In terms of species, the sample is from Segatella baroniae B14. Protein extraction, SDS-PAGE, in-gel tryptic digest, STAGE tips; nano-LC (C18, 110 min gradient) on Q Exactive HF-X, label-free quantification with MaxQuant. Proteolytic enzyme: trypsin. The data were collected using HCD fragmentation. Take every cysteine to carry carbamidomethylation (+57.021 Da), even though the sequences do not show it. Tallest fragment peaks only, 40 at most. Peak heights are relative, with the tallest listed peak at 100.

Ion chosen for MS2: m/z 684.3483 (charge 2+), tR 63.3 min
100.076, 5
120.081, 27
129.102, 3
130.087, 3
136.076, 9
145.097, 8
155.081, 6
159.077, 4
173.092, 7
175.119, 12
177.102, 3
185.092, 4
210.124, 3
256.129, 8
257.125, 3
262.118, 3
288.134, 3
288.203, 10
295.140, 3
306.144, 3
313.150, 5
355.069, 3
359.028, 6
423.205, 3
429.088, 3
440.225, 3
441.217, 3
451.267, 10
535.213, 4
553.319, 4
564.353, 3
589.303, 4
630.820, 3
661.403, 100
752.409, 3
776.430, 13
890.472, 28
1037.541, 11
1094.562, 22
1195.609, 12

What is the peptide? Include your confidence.
ATTGFNDPLYIR, 0.99

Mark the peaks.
[(120.081, "immonium F"), (136.076, "immonium Y"), (145.097, "a2"), (155.081, "b2-H2O"), (159.077, "internal-TG"), (173.092, "b2"), (175.119, "y1"), (256.129, "b3-H2O"), (262.118, "internal-FN"), (288.134, "internal-TGF-H2O"), (288.203, "y2"), (306.144, "internal-TGF"), (313.150, "b4-H2O"), (451.267, "y3"), (564.353, "y4"), (589.303, "y10-H2O 2+"), (661.403, "y5"), (776.430, "y6"), (890.472, "y7"), (1037.541, "y8"), (1094.562, "y9"), (1195.609, "y10")]

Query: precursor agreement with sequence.
Using the theoretical m/z of 684.3513, one obtains an error of -4.4 ppm.